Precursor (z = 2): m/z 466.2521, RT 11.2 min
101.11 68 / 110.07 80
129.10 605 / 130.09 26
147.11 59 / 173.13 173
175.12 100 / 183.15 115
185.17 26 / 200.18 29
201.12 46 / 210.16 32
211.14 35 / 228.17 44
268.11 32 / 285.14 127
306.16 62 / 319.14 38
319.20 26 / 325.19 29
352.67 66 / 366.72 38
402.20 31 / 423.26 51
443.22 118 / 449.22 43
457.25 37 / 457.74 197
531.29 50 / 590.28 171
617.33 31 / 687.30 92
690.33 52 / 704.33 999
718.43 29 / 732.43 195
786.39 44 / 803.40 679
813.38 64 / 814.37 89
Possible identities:
  KVNFHMR (confidence 99%)
Modified residues: none | Chemical formula: C41H66N14O9S | Theoretical neutral mass: 930.4858 Da | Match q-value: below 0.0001 | From protein: Cytochrome c oxidase subunit 2 (Celly_1862, F0RCI8) | Organism: Cellulophaga lytica | Measured neutral mass: 930.490 Da | Residues whose order the peaks leave open: none
Peak assignments: y1 +R (175.12) | y2 +M (306.16) | y3 +H (443.22) | y4 +F (590.28) | y5 +N (704.33) | y5²⁺ (352.67) | y6 +V (803.40) | y6²⁺ (402.20) | b2 +KV (228.17) | y5-NH3 (687.30) | b2-H2O (210.16) | b2-NH3 (211.14) | b3-NH3 (325.19) | a1 (101.11) | a2 (200.18) | precursor-H2O²⁺ (457.25) | precursor-NH3²⁺ (457.74) | internal FH (285.14) | imm. H (110.07)

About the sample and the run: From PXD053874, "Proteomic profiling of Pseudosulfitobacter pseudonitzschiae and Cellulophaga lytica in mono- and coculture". Species in the dataset: Cellulophaga lytica and Pseudosulfitobacter pseudonitzschiae. Experimental condition: material: cells from agar colonies; medium: RMAR agar (1.2% agar). Enzyme used for proteolysis: trypsin. For these measurements the instrument was Orbitrap Exploris 480 and fragmentation was done by HCD.